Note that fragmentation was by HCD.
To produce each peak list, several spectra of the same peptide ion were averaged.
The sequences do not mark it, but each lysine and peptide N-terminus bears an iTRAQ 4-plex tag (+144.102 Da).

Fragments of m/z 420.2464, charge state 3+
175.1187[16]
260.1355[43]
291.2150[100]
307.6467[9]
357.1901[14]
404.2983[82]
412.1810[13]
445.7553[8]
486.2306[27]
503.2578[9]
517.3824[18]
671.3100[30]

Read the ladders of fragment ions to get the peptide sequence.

The precursor at m/z 420.2464 with charge 3+ has a neutral mass of 1257.717 Da.

y series, read from the C-terminus, beginning at water plus a proton (19.018):
y1 291.2150: +272.1972 = K(+144.10)
y2 404.2983: +113.0833 = L/I
y3 517.3824: +113.0841 = L/I
Mass difference, last y ion to MH+: 741.34 = a gap, not read here

For the b series, read from the N-terminus and start from a proton (1.007):
b1 260.1355: +259.1282 = D with the terminal +144.10
b2 357.1901: +97.0546 = P
b3 486.2306: +129.0405 = E
b5 671.3100: +185.0794 = possibly A + N, or G + Q (order not shown)

The complement of y 517.3824 lies 71.04 from b 671.3100: A

Together the steps give DPE[gap 185.0794]ALLK, with each open stretch written as its mass. I and L are not distinguished.

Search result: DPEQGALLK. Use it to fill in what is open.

185.0794 Da is QG, whose residues add up to 185.080.
The peptide's calculated mass is 1257.717 Da.

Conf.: very high, 99%
Labelled peaks:
  291.2150 y1
  404.2983 y2
  260.1355 b1
  671.3100 b5
  486.2306 b3
  517.3824 y3
  357.1901 b2
  412.1810 internal PEQG